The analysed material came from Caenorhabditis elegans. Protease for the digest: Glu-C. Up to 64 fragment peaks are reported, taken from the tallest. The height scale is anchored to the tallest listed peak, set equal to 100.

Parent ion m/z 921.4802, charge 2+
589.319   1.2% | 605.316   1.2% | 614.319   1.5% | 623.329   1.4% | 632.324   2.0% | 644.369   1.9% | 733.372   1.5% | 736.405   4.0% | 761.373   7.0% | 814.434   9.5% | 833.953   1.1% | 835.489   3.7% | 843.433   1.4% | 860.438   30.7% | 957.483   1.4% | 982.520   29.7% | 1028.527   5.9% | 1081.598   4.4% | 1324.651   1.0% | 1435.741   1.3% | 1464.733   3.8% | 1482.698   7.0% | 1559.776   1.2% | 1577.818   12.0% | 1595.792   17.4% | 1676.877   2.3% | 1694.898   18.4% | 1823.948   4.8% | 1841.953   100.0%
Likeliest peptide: TDKTSVEVPAPQAGTIVE (prob. 0.90)
Mods: none
Molecular formula: C79H132N20O30
Precursor error: +2.2 ppm
Bonds covered: 7 of 17
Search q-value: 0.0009
From protein: Dihydrolipoyllysine-residue succinyltransferase component of 2-oxoglutarate dehydrogenase complex, mitochondrial (dlst-1, O45148)
Protein positions: 101-118
Taxon: Caenorhabditis elegans
Precursor neutral mass: 1840.946 Da
Labelled peaks: 1841.953 precursor, 860.438 b8, 982.520 y10, 1694.898 b17, 1577.818 b16-H2O, 814.434 y8, 761.373 b7, 1028.527 b10, 1081.598 y11, 1464.733 b15-H2O, 1676.877 b17-H2O, 632.324 b6, 614.319 b6-H2O, 733.372 b15-NH3^2+, 957.483 b9, 589.319 y6